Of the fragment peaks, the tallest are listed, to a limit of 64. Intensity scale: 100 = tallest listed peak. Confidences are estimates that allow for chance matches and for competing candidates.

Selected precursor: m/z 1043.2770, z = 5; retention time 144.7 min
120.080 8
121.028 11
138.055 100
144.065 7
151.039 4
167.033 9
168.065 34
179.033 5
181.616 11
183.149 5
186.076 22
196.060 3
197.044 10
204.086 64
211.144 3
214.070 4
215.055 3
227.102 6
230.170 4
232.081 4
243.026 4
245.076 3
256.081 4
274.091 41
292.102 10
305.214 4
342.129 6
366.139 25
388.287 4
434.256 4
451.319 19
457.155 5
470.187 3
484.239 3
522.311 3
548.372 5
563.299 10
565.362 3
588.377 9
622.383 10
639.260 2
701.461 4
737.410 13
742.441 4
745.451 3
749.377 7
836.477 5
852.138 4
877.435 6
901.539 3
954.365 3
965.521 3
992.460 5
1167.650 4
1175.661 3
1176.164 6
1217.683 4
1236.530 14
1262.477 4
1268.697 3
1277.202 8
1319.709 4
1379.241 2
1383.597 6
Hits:
1. (tmtpro)-GLGFN(HexNAc5Hex6NeuAc3)LTELAEAEIHK(tmtpro) as its M+1 isotope 0.90
Calculated monoisotopic mass: 5210.3190 Da; Intensity explained: 60%; Bond coverage: 4 of 15; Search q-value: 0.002; Protein: Alpha-1-antiproteinase (SERPINA1, P34955); Protein positions: 101-116; Organism: Bos taurus; Measured neutral mass: 5211.349 Da (M+1 peak); Residues whose order the peaks leave open: G1-E11, A12-E13
Fragment assignments:
- oxonium HexNAc fragment, 138.055
- oxonium HexNAc, 204.086
- oxonium NeuAc-H2O, 274.091
- oxonium HexNAc-2H2O, 168.065
- oxonium HexHexNAc, 366.139
- oxonium HexNAc-H2O, 186.076
- y1, 451.319
- oxonium NeuAc, 292.102
- y2, 588.377
- Y1++, 1277.202
- imm. F, 120.080
- oxonium HexNAc fragment, 144.065
- Y0++ iso1, 1176.164
- tag ion, 305.214
- y3, 701.461
- y5, 901.539
- Y0++, 1175.661

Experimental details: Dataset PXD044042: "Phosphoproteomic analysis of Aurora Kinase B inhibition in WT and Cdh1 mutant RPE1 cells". Sample from Homo sapiens. The study asks how inhibition of Aurora kinase B with barasertib changes protein phosphorylation in wild-type and Cdh1 mutant RPE1 cells. Conditions were multiplexed with TMT16 labelling, and phosphopeptides were enriched and analysed; both runs hold the pooled labelled mix. Sample details: strain: RPE1; material: cells; tmt mix: wild type and Cdh1 mutant, barasertib and untreated. Digest: trypsin. The instrument was Orbitrap Eclipse, and the fragmentation method was HCD.